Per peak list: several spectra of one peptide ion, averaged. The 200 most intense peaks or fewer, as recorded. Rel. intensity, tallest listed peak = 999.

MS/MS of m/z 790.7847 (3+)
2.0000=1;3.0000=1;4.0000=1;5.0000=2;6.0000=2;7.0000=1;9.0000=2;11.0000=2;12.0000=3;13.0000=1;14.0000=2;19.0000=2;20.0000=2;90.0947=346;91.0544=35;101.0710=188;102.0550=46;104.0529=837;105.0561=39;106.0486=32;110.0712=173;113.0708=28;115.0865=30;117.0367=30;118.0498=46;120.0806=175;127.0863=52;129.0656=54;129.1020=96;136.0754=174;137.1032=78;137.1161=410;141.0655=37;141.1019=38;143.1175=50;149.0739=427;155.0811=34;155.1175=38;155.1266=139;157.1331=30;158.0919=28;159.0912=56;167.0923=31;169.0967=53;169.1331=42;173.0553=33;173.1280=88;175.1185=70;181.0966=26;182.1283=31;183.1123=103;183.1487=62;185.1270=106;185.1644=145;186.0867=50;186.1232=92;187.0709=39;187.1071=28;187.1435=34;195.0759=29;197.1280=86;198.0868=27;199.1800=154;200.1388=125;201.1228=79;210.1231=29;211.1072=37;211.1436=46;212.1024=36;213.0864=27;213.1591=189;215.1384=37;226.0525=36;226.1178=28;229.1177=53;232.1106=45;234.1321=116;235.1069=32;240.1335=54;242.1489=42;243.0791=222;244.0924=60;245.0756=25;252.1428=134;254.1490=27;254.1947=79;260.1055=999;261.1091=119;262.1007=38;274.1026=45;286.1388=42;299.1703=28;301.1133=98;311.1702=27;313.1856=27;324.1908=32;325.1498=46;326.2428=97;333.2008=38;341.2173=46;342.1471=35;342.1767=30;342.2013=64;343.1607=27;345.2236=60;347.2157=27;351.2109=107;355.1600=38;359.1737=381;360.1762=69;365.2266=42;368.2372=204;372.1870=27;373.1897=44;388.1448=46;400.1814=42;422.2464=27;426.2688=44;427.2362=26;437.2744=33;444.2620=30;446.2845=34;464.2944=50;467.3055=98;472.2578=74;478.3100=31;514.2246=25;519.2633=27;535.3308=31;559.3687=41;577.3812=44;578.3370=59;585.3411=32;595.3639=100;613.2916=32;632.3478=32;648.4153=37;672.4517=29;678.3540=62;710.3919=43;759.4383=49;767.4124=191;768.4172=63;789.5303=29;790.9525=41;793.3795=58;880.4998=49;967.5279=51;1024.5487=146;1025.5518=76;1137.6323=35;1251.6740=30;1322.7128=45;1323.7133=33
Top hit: MQVILLDK[Label:13C(6)15N(2)]VANLGSLGDQVNVK[Label:13C(6)15N(2)], probability 99%
Modifications: a heavy SILAC label on K8 and a heavy SILAC label on K22
Elemental formula: C91[13C]12H180N24[15N]4O32S
Intensity explained: 50%
Bond coverage: 17 of 21
Organism: Escherichia coli
Residues the ladder does not order: M1-Q2, L6-V9
Annotated peaks: imm. Q at 101.0710; imm. M at 104.0529; imm. M isotope at 105.0561; y1-H2O+ at 137.1161; y1+ at 155.1266; a2+ at 232.1106; b2-NH3+ at 243.0791; y2+ at 254.1947; b2+ at 260.1055; b2+ isotope at 261.1091; int. LGD at 286.1388; int. ANL at 299.1703; int. GDQ at 301.1133; int. VNV at 313.1856; int. VIL at 326.2428; int. QVI at 341.2173; b3-NH3+ at 342.1471; int. QVN at 342.1767; int. LLD at 342.2013; int. DQV at 343.1607; y3-NH3+ at 351.2109; b3+ at 359.1737; b3+ isotope at 360.1762; int. LDK[Label:13C(6)15N(2)] at 365.2266; y3+ at 368.2372; int. NLGS at 372.1870; int. GDQV at 400.1814; int. DK[Label:13C(6)15N(2)]VA at 422.2464; a4+ at 444.2620; int. LDK[Label:13C(6)15N(2)]V at 464.2944; y4+ at 467.3055; b4+ at 472.2578; int. LLDK[Label:13C(6)15N(2)] at 478.3100; y5-NH3+ at 578.3370; b5+ at 585.3411; y5+ at 595.3639; y6+ at 710.3919; y7+ at 767.4124; y7+ isotope at 768.4172; y8+ at 880.4998; y9+ at 967.5279; y10+ at 1024.5487; y10+ isotope at 1025.5518; y11+ at 1137.6323; y12+ at 1251.6740; y13+ at 1322.7128; y13+ isotope at 1323.7133

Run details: The biological source of the sample is Escherichia coli. Precursors were fragmented using HCD.